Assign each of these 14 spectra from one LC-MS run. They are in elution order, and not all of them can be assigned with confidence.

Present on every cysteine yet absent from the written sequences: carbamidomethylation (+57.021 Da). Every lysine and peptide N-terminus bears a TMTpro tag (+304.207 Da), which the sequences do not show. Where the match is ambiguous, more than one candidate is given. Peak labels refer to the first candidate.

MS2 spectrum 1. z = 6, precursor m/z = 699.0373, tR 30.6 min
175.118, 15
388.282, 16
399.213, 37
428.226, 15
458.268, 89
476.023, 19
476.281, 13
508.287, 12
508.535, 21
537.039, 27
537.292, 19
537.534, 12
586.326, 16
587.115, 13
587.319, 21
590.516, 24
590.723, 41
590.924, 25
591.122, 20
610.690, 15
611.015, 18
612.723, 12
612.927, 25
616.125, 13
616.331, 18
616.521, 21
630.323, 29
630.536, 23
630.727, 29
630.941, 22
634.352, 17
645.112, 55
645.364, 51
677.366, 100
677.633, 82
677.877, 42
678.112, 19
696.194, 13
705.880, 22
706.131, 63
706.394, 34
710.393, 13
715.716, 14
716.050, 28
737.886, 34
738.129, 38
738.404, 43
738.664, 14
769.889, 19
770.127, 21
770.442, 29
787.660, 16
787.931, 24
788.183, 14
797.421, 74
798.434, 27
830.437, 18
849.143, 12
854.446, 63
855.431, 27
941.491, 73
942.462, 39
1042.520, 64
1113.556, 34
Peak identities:
- 175.12: y1
- 458.27: y4
- 586.33: y5
- 797.42: y7
- 399.21: y7++
- 854.45: y8
- 1042.52: y10
- 1113.56: y11
- 715.72: b18+++
- 696.19: prec-NH3^6
- 716.05: b18+++ iso1
Best match: SRGPPRPRPAPAVGEAEDKENQQATSGPNQPSVR 0.90

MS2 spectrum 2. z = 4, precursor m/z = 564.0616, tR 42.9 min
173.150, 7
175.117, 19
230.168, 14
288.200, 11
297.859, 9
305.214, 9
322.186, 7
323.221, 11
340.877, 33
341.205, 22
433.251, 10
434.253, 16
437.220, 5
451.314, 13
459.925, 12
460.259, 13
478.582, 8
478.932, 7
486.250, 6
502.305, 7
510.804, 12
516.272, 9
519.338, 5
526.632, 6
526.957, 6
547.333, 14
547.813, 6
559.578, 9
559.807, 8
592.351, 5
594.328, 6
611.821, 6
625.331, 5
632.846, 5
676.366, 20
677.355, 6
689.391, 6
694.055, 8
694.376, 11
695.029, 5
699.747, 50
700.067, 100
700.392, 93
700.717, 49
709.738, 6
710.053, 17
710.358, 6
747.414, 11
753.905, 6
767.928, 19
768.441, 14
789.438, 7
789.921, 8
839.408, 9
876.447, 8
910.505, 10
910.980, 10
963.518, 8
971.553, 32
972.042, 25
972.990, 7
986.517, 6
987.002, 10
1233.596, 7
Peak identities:
- 175.12: y1
- 297.86: y4+++
- 510.80: y5++
- 340.88: y5+++
- 632.85: y7++
- 689.39: y8++
- 459.93: y8+++
- 753.91: y9++
- 789.44: y10++
- 526.63: y10+++
- 910.51: y12++
- 434.25: b1
- 547.33: b2
- 676.37: b3
- 747.41: b4
- 876.45: b5
- 1233.60: b8
- 502.31: y5-NH3++
- 971.55: b6-H2O
- 519.34: a2
- 559.81: prec-NH3++++
- 305.21: tag ion
- 460.26: y8+++ iso1
Best match: ELEAELEDERKQR 0.99

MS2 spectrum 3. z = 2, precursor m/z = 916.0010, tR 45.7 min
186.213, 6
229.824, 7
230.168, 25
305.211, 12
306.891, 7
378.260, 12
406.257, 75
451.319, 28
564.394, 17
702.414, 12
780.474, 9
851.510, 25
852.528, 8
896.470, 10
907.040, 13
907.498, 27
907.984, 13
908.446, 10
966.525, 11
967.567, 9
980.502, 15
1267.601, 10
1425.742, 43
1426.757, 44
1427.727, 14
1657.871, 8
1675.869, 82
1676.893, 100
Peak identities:
- 451.32: y1
- 564.39: y2
- 780.47: y4
- 851.51: y5
- 966.53: y6
- 1425.74: y10
- 406.26: b1
- 702.41: b4
- 980.50: b6
- 1267.60: b9
- 378.26: a1
- 907.50: prec-NH3++
- 305.21: tag ion
- 1426.76: y10 iso1
Best match: TPAQYDASELK 0.99

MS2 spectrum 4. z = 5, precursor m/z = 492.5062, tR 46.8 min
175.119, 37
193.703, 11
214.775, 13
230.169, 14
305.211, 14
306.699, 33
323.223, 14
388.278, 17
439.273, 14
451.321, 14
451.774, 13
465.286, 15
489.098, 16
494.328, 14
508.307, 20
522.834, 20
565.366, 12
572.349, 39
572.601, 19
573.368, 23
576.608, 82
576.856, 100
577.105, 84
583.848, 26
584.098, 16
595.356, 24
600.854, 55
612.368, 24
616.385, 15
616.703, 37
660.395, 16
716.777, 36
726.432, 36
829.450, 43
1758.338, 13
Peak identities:
- 175.12: y1
- 306.70: y5++
- 573.37: y7++
- 451.77: b5++
- 508.31: b6++
- 572.35: b7++
- 600.85: b8++
- 616.39: b11+++
- 595.36: y5-NH3
- 489.10: prec-NH3^5
Best match: VLRDNIQGITKPAIRR 0.90

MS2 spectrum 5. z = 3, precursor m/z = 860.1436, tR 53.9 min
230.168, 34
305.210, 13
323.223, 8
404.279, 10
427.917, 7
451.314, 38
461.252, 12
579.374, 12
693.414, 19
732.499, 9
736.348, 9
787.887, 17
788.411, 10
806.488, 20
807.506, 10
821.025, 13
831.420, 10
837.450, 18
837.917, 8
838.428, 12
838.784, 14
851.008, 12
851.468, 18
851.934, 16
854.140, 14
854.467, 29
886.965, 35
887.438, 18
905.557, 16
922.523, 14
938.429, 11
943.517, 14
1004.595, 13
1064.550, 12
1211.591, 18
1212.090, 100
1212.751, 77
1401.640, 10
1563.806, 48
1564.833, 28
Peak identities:
- 451.31: y1
- 579.37: y2
- 693.41: y3
- 806.49: y4
- 905.56: y5
- 821.03: y9++
- 404.28: b1
- 736.35: b4
- 938.43: b6
- 837.45: b10++
- 886.97: b11++
- 943.52: b12++
- 1064.55: b14++
- 854.14: prec-H2O+++
- 854.47: prec-NH3+++
- 305.21: tag ion
Best match: VCGDSDKGFVVINQK 0.99

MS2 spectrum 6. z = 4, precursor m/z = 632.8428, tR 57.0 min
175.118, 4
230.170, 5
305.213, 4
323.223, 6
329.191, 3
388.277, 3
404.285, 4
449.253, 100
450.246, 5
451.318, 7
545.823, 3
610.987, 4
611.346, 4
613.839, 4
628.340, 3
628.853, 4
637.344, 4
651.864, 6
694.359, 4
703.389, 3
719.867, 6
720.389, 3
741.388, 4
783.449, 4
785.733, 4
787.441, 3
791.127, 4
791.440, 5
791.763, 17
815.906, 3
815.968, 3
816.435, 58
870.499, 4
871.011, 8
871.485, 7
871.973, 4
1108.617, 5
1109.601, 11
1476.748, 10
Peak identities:
- 175.12: y1
- 329.19: y3
- 449.25: y8++
- 613.84: y11++
- 719.87: y13++
- 404.29: b1
- 545.82: b7++
- 651.86: b9++
- 816.44: b12++
- 628.34: prec-H2O++++
- 305.21: tag ion
Best match: VLMATNRPDTLDPALMRPGR 0.90

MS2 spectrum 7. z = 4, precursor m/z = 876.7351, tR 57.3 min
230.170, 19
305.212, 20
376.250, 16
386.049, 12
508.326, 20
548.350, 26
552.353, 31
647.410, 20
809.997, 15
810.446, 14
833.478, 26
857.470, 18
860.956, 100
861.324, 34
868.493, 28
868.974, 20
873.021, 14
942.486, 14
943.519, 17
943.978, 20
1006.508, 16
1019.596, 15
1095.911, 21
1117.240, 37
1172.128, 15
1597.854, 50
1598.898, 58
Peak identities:
- 552.35: y4++
- 810.00: y9++
- 833.48: y14+++
- 376.25: b1
- 647.41: b4
- 1006.51: b7
- 943.52: b12++
- 305.21: tag ion
Best match: ATAVM(+15.99)PDGQFKDISLSDYKGK 0.90

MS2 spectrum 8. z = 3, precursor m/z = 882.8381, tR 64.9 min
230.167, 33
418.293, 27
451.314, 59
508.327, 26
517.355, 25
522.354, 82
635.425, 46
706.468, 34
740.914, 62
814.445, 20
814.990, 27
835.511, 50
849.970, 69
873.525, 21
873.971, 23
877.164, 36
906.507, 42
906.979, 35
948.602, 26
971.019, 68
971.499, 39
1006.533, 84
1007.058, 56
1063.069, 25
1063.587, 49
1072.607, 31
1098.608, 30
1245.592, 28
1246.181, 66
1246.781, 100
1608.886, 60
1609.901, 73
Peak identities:
- 451.31: y1
- 522.35: y2
- 706.47: y4
- 835.51: y5
- 948.60: y6
- 1609.90: y12
- 740.91: b8++
- 814.45: b9++
- 849.97: b10++
- 906.51: b11++
- 971.02: b12++
- 1006.53: b13++
- 1063.07: b14++
- 1098.61: b15++
- 1063.59: y14-NH3++
- 877.16: prec-NH3+++
Best match: AQTKEQADFAIEALAK 0.65 / AQTKEQADFALEALAK 0.30

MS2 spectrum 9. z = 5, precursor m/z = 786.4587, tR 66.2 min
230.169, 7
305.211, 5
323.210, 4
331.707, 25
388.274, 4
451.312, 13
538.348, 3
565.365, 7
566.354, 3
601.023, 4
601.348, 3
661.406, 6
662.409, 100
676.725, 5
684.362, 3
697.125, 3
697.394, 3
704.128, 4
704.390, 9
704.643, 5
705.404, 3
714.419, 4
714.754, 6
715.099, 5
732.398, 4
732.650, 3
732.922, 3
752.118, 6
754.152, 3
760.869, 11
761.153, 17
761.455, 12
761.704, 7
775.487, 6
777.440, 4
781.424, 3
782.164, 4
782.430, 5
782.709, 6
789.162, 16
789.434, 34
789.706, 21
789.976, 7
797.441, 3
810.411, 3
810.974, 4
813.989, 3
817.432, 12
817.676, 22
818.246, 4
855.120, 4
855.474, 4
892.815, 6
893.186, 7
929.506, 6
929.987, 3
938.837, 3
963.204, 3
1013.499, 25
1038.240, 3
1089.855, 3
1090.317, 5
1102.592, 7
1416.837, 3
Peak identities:
- 451.31: y1
- 565.37: y2
- 662.41: y3
- 331.71: y3++
- 775.49: y4
- 684.36: b3
- 797.44: b4
- 1013.50: b6
- 929.51: b11++
- 855.12: b15+++
- 892.82: b16+++
- 305.21: tag ion
Best match: YESLTDPSKLDSGKELHINLIPNK 0.90

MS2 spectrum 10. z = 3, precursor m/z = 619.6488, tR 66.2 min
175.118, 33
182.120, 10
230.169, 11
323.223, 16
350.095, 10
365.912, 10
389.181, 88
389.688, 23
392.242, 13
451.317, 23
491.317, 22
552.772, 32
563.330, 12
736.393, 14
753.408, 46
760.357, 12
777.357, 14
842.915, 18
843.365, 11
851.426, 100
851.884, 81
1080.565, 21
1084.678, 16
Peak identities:
- 175.12: y1
- 777.36: y6
- 389.18: y6++
- 552.77: y9++
- 392.24: b1
- 491.32: b2
- 753.41: b4
- 1080.57: b7
Best match: SVFDVLDGEEMRR 0.90

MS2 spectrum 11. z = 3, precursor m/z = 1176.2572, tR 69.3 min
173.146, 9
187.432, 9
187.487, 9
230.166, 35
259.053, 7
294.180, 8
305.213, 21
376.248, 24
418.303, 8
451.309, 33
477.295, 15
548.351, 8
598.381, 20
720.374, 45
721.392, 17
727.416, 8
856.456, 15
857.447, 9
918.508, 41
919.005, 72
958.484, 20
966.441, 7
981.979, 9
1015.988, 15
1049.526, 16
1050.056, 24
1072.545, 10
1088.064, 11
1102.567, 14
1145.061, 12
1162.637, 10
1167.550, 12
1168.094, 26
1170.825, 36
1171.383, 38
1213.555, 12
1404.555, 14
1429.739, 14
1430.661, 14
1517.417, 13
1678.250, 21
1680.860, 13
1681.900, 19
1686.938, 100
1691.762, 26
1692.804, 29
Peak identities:
- 451.31: y1
- 598.38: y2
- 727.42: y3
- 856.46: y4
- 918.51: y12++
- 1049.53: y14++
- 376.25: b1
- 477.30: b2
- 720.37: b5
- 958.48: b7
- 1691.76: b14
- 305.21: tag ion
- 919.01: y12++ iso1
Best match: ATAGDTHLGGEDFDNRLVNHFVEEFK 0.60

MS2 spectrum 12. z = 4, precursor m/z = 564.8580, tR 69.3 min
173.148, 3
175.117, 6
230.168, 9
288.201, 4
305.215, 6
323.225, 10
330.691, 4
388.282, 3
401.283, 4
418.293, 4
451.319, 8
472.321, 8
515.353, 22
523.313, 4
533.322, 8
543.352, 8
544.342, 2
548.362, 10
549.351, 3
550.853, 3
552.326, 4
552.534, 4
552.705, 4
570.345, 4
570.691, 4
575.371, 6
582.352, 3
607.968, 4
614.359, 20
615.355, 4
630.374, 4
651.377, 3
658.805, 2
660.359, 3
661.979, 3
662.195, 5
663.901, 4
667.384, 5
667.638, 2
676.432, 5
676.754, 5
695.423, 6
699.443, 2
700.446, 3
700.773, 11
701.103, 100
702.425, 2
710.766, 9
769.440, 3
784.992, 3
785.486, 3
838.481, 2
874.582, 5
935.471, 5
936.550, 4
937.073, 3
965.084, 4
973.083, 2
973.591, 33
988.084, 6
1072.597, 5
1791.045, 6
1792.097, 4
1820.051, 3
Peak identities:
- 451.32: y1
- 548.36: y2
- 515.35: y6++
- 575.37: y9+++
- 418.29: b1
- 533.32: b2
- 614.36: b5++
- 663.90: b6++
- 570.35: b9+++
Best match: LDFKDVLLRPK 0.99

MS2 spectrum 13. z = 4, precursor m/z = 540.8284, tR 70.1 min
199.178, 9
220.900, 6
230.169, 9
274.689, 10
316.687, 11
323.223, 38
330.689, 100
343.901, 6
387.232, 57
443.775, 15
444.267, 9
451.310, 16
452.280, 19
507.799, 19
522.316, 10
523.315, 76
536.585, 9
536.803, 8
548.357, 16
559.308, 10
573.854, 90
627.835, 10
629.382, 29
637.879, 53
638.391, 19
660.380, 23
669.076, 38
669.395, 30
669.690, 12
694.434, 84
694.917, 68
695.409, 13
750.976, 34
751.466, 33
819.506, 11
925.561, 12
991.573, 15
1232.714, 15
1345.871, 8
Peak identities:
- 451.31: y1
- 573.85: y7++
- 637.88: y8++
- 694.43: y9++
- 750.98: y10++
- 819.51: y11++
- 452.28: b1
- 523.32: b2
- 660.38: b3
- 330.69: b3++
- 387.23: b4++
- 443.78: b5++
- 507.80: b6++
- 629.38: y8-NH3++
- 536.59: prec-NH3++++
Best match: FAHLLQPIRDLTK 0.99

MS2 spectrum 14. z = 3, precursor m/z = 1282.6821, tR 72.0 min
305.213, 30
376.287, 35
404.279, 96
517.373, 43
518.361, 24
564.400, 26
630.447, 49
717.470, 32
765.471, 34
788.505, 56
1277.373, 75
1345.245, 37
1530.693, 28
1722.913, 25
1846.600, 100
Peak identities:
- 564.40: y2
- 765.47: y4
- 404.28: b1
- 517.37: b2
- 630.45: b3
- 717.47: b4
- 788.51: b5
- 376.29: a1
- 305.21: tag ion
Best match: VIISAPSADAPMFVMGVNHEKYDNSLK 0.90

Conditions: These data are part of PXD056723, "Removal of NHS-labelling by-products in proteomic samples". Species listed for the study: Homo sapiens and Bos taurus. Experimental condition: strain: Expi293; material: cell line tryptic peptides; treatment: Tris quench. Proteolysis: trypsin. Spectra were acquired by HCD fragmentation; the instrument was Orbitrap Ascend.